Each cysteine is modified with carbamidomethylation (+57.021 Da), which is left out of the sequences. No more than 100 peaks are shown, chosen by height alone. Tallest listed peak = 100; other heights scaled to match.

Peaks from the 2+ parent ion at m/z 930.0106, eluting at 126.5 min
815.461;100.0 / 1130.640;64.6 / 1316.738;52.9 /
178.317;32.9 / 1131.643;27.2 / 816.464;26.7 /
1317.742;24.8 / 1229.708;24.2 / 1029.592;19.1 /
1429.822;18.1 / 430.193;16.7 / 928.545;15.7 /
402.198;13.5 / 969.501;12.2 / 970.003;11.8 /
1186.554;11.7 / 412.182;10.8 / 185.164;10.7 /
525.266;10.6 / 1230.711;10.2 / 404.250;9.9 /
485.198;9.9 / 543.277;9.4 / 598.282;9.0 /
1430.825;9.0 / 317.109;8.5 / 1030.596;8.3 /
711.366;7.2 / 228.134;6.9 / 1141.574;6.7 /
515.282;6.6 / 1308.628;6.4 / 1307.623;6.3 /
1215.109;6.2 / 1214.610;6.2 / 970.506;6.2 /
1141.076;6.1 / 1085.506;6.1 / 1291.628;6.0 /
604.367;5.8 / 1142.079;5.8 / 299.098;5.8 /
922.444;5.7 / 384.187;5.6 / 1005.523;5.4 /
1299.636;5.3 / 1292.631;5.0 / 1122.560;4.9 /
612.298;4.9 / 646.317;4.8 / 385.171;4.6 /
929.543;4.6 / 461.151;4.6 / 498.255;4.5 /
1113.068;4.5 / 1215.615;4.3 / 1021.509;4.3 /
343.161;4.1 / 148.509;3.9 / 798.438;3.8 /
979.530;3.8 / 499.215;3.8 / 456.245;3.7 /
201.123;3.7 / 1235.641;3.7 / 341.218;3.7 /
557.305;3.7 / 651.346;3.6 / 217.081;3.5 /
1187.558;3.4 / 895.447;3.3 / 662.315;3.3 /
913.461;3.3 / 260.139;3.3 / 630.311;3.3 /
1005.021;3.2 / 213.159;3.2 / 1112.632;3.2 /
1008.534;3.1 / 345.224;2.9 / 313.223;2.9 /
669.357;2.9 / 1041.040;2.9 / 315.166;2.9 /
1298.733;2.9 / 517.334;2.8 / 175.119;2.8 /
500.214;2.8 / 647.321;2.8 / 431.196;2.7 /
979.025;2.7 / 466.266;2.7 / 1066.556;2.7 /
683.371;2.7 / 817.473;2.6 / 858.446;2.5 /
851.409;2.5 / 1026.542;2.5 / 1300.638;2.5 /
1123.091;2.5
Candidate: SDGGLLSVTTIPNSIGSIK
Conf.: tentative, 50%
Next best: SDGGLLSVTTLPNSIGSIK (tentative, 50%)
I/L variants: identical fragment masses.
Observed mass: 1858.007 Da
What each peak is under the best match: 201.123 [int LS], 228.134 [int GGL], 299.098 [b4-H2O], 315.166 [int NSI], 317.109 [b4], 341.218 [int GGLL], 343.161 [int DGGL], 402.198 [a5], 404.250 [y4], 412.182 [b5-H2O], 430.193 [b5], 431.196 [b5 iso1], 515.282 [a6], 517.334 [y5], 525.266 [b6-H2O], 543.277 [b6], 557.305 [y11-NH3^2], 604.367 [y6], 612.298 [b7-H2O], 630.311 [b7], 711.366 [b8-H2O], 798.438 [y8-NH3], 815.461 [y8], 816.464 [y8 iso1], 817.473 [y8 iso2], 913.461 [b10-H2O], 1026.542 [b11-H2O], 1029.592 [y10], 1030.596 [y10 iso1], 1112.632 [y11-H2O], 1130.640 [y11], 1131.643 [y11 iso1], 1229.708 [y12], 1230.711 [y12 iso1], 1298.733 [y13-H2O], 1316.738 [y13], 1317.742 [y13 iso1], 1429.822 [y14], 1430.825 [y14 iso1]

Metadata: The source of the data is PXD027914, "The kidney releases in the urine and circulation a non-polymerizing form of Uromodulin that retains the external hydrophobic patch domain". Recorded for this sample: organism: Homo sapiens; method: Orbitrap Fusion Lumos, trypsin digest, EThcD. The proteins were cleaved with trypsin. Fragmentation used: HCD.